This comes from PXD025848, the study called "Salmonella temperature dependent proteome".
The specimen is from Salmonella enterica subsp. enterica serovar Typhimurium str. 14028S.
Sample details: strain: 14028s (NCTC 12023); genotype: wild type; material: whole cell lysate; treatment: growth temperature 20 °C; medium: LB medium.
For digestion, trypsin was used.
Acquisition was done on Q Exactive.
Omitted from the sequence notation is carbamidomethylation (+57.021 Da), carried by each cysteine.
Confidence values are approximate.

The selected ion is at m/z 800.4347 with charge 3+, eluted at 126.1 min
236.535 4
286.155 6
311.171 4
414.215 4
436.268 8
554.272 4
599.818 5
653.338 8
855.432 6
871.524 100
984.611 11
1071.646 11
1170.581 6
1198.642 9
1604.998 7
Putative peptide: VWQASVIEDATQSLPGTILAATK 0.60
Precursor neutral mass: 2398.282 Da
Peak labels:
871.524	y9
436.268	y9++
984.611	y10
1071.646	y11
286.155	b2
414.215	b3
554.272	b5-H2O
653.338	b6-H2O